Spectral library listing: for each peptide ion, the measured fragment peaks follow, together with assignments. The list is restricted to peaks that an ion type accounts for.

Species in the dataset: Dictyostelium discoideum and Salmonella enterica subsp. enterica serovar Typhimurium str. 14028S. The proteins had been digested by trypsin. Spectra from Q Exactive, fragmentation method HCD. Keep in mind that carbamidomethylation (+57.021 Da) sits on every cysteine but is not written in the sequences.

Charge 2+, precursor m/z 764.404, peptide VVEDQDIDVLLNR
101.071	11	immonium Q
102.055	4	immonium E
158.092	4	y1-NH3
171.148	100	a2
175.118	50	y1
199.143	57	b2
201.122	9	VE-CO internal
227.065	7	ED-H2O internal
228.134	3	LN internal
229.117	14	VE internal
244.092	10	DQ internal
245.076	3	ED internal
289.160	17	y2
328.186	13	b3
344.146	8	VED internal
355.123	9	EDQ-H2O internal
359.120	7	DQD internal
373.134	3	EDQ internal
402.243	26	y3
443.213	11	b4
472.200	3	VEDQ internal
488.163	8	EDQD internal
515.329	37	y4
614.396	34	y5
686.290	7	b6
729.421	56	y6
842.508	35	y7
957.533	46	y8
1068.561	11	y9-NH3
1085.597	19	y9
1200.611	36	y10
1311.649	4	y11-H2O
1312.635	4	y11-NH3
1329.660	49	y11
Confidence in the match: 0.99

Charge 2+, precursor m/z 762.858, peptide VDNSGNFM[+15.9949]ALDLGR
120.081	43	immonium F
175.119	47	y1
215.101	20	b2
232.139	45	y2
329.146	15	b3
345.224	100	y3
460.250	62	y4
573.331	22	y5
644.366	49	y6
727.405	16	y7-CH4SO
753.841	20	precursor-H2O^2
791.400	43	y7
938.467	39	y8
1045.530	56	y10-CH4SO
1052.522	13	y9
1109.525	46	y10
1179.557	14	y11-NH3
Confidence in the match: 0.99

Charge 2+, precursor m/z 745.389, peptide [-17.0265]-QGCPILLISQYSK
133.043	10	immonium C(cam)
147.112	10	y1
183.149	100	PI-CO internal
211.143	14	PI internal
216.098	7	SQ internal
227.175	6	IL internal
324.228	10	PIL internal
329.090	58	b3
397.208	12	y3
511.230	37	a5
539.227	64	b5
612.295	61	y5
652.307	15	b6
725.383	53	y6
838.461	44	y7
951.543	46	y8
Confidence in the match: 0.99

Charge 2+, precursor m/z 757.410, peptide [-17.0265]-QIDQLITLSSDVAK
129.102	5	y1-H2O
147.112	10	y1
197.128	13	a2
214.155	3	QL-CO internal
215.137	3	IT internal
218.149	17	y2
225.123	6	b2
242.150	6	QL internal
244.092	71	DQ internal
302.172	3	TLS internal
312.154	12	a3
317.217	13	y3
340.150	41	b3
357.176	44	IDQ internal
389.163	4	SSDV internal
440.212	17	a4
450.197	5	b4-H2O
468.208	100	b4
519.275	17	y5
553.297	6	a5
581.291	52	b5
606.306	41	y6
820.436	90	y8
933.520	52	y9
1046.603	15	y10
Confidence in the match: 0.99

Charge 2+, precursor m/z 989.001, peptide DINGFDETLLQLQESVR
120.080	28	immonium F
172.071	25	NG internal
175.118	32	y1
201.122	66	a2
229.117	29	b2
245.073	5	DE internal
257.158	4	y2-NH3
274.185	9	y2
319.138	16	NGF internal
343.161	5	b3
361.216	32	y3
400.178	30	b4
434.164	22	NGFD internal
490.259	40	y4
530.221	4	b5-NH3
618.317	57	y5
731.404	78	y6
842.425	17	y7-NH3
859.459	100	y7
874.348	6	b8-H2O
875.340	5	b8-NH3
892.364	5	b8
972.541	92	y8
1085.622	61	y9
1186.679	50	y10
1297.728	5	y11-H2O
1298.681	6	y11-NH3
1315.727	31	y11
1430.746	49	y12
Confidence in the match: 0.99

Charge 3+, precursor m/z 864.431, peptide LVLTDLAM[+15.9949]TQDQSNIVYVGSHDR
136.075	12	immonium Y
175.118	21	y1
185.164	100	a2
187.144	4	LT-CO internal
213.159	69	b2
215.139	12	LT internal
230.113	2	TQ internal
244.091	3	QD internal
290.144	9	y2
300.153	4	DLA internal
312.153	3	LTD-H2O internal
326.242	15	b3
330.165	19	LTD internal
401.199	3	TDLA internal
417.192	4	y7^2
427.201	4	y3
427.289	3	b4
466.729	6	y8^2
514.232	6	y4
524.308	4	b5-H2O
542.313	11	b5
571.257	75	y5
670.324	43	y6
800.860	5	y14-NH3^2
833.386	89	y7
859.890	6	y15^2
860.398	10	y15^2 M+1
932.454	51	y8
968.931	13	y17^2
1025.477	4	y18^2
1045.530	15	y9
1083.008	3	y19^2
1125.007	4	y20-NH3^2
1159.563	13	y10
1190.056	5	y21^2
1190.561	9	y21^2 M+1
1246.602	12	y11
1374.675	5	y12
1489.672	12	y13
Confidence in the match: 0.99